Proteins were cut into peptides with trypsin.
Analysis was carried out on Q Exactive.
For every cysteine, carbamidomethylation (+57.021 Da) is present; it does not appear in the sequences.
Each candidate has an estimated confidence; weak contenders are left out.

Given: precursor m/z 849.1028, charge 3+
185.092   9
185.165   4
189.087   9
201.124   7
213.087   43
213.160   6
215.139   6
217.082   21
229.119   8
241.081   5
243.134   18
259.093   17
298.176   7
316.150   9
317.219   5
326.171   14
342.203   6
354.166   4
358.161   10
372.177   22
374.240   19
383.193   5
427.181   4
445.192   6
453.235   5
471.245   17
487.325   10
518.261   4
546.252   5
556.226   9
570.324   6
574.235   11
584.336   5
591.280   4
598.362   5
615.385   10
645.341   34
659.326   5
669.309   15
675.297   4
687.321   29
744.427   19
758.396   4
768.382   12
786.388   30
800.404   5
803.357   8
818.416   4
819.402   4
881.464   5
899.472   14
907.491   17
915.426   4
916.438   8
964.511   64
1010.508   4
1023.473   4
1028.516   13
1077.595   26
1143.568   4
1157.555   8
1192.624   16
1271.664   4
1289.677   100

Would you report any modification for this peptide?
The answer is no.

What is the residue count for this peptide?
Residue count: 23.

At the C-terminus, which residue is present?
Lysine (K).

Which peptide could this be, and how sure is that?
SEVEELVLEEVPDIGYEQIGGLK (prob. 99%)

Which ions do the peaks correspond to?
int. PD-CO (185.09); int. LV-CO (185.17); a2 (189.09); int. EV-CO (201.12); int. PD (213.09); int. LV (213.16); int. EL-CO (215.14); b2 (217.08); int. EV (229.12); int. EE-H2O (241.08); int. EL (243.13); int. EE (259.09); b3 (316.15); y3 (317.22); int. EVP (326.17); int. ELV (342.20); int. EEL-H2O (354.17); int. EVE (358.16); int. EEL (372.18); y4 (374.24); int. PDIG (383.19); b4-H2O (427.18); b4 (445.19); int. VEEL (471.25); y5 (487.33); b5-H2O (556.23); b5 (574.24); y6-NH3 (598.36); y6 (615.39); y12 2+ (645.34); a6 (659.33); b6-H2O (669.31); int. PDIGYE (675.30); b6 (687.32); y7 (744.43); a7 (758.40); b7-H2O (768.38); b7 (786.39); b8-H2O (881.46); b8 (899.47); y8 (907.49); y9 (964.51); b9-H2O (1010.51); b9 (1028.52); y10 (1077.60); b10 (1157.56); y11 (1192.62); y12-H2O (1271.66); y12 (1289.68)

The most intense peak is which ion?
m/z 1289.677 corresponds to y12, i.e. the last 12 residues (PDIGYEQIGGLK), charge 1+.